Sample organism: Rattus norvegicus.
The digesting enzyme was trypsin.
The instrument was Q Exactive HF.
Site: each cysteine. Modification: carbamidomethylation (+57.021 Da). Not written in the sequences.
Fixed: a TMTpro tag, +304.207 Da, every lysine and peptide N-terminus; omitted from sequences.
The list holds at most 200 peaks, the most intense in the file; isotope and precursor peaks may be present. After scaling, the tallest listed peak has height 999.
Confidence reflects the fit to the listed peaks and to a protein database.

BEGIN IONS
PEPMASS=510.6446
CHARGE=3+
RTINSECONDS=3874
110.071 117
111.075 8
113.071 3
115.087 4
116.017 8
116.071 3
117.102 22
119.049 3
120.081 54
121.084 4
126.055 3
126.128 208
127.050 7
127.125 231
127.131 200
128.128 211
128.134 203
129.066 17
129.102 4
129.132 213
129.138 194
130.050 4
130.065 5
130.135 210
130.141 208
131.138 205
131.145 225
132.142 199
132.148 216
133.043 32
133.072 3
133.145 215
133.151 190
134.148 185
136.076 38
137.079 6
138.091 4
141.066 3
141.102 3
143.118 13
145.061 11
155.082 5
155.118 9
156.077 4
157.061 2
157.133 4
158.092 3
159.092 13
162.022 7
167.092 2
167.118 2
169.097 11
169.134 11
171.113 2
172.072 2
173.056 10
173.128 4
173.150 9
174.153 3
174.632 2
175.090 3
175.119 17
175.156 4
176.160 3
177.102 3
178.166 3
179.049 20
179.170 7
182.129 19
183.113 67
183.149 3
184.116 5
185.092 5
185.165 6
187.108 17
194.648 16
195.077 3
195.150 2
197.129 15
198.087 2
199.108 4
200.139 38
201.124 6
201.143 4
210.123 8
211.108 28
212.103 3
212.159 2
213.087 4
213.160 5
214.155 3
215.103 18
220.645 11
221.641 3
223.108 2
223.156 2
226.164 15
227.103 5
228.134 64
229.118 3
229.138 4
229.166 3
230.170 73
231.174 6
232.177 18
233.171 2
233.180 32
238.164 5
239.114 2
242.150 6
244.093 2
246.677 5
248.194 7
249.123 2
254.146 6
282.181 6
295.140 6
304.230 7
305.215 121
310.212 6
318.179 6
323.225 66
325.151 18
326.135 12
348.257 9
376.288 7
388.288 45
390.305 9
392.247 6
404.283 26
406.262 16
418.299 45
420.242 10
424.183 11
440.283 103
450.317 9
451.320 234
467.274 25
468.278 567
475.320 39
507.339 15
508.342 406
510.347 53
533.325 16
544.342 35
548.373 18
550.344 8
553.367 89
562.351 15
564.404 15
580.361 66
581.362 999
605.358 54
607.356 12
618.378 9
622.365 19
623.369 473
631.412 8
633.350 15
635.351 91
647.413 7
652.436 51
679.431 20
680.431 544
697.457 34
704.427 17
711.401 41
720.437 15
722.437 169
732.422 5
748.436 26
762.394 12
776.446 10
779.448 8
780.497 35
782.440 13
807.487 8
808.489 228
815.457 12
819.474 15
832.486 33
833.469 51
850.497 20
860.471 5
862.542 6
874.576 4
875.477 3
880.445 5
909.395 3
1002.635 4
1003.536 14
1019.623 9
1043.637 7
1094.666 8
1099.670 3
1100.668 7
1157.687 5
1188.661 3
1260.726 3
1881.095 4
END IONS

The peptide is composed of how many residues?
The peptide is 8 residues long.

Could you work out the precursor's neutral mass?
1528.912 Da, i.e. (m/z − 1.00728) × 3.

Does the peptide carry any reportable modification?
No modifications to list.

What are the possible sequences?
YIVQVDGK [99%]

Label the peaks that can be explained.
581.36 [b2], 468.28 [b1], 680.43 [b3], 623.37 [y3], 508.34 [y2], 451.32 [y1], 127.13 [reporter ion], 808.49 [b4], 131.15 [reporter ion], 132.15 [reporter ion], 133.15 [reporter ion], 129.13 [reporter ion], 128.13 [reporter ion], 130.14 [reporter ion], 126.13 [reporter ion], 130.14 [reporter ion], 131.14 [reporter ion], 128.13 [reporter ion], 127.13 [reporter ion], 132.14 [reporter ion], 129.14 [reporter ion], 133.15 [reporter ion], 134.15 [reporter ion], 722.44 [y4], 305.22 [intact tag], 440.28 [a1], 553.37 [a2], 228.13 [int. VQ], 605.36 [y3-H2O], 833.47 [y5-NH3], 652.44 [a3], 200.14 [int. VQ-CO], 136.08 [Y immonium], 780.50 [a4], 832.49 [y5-H2O], 850.50 [y5], 215.10 [int. VD], 704.43 [y4-H2O], 187.11 [int. VD-CO], 226.16 [y1++], 145.06 [int. DG-CO], 173.06 [int. DG], 137.08 [Y immonium iso1], 185.17 [int. IV-CO], 213.16 [int. IV], 229.14 [int. VQ iso1], 201.14 [int. VQ-CO iso1]